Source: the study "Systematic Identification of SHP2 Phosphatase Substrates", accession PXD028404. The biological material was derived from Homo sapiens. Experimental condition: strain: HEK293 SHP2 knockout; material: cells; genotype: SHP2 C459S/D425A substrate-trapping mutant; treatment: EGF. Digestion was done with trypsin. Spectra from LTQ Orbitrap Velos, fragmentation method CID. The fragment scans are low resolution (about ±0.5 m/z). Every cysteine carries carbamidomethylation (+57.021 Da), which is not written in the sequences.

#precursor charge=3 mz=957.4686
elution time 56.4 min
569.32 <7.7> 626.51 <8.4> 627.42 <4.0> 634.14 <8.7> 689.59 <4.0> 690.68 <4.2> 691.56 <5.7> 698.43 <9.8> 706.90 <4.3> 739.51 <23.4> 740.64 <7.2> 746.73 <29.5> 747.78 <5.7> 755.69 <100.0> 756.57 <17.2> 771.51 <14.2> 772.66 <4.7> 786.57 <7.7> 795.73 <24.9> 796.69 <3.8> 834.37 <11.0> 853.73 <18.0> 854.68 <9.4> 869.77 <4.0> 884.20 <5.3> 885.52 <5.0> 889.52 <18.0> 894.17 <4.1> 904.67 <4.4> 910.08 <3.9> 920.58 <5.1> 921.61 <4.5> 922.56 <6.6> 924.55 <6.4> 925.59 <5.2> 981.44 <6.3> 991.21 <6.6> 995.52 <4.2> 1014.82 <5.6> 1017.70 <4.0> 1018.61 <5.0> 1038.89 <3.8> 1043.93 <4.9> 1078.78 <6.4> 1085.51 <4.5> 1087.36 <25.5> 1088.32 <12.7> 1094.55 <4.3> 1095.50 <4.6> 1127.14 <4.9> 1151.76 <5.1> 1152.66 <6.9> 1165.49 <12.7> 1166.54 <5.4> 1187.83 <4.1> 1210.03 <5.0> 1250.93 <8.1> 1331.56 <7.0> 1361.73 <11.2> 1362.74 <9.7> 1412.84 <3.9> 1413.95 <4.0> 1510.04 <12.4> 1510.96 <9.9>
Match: PIY[+79.9663]DEPEGLAPVPPQGLYDLPREPK - 99%
Modified residues: phosphorylation on Y3; Chemical formula: C129H197N30O42P; Monoisotopic mass: 2869.3939 Da; Matched intensity: 53%; Bonds covered: 13 of 24; From protein: Docking protein 1 (DOK1, Q99704); Protein's organism: Homo sapiens; Precursor neutral mass: 2869.384 Da; Termini: one end was not made by the enzyme
Peak labels: b4 569.32, y5 626.51, y5 iso1 627.42, b5 698.43, y6 739.51, y6 iso1 740.64, y13-H2O^2 746.73, y13^2 755.69, y15^2 853.73, b7 924.55, b8 981.44, y8 1017.70, y19^2 1038.89, y20^2 1087.36, b9 1094.55, y21^2 1151.76, b10 1165.49, b10 iso1 1166.54, y10 1187.83, b12 1361.73, y12 1412.84, y12 iso1 1413.95, y13 1510.04, y13 iso1 1510.96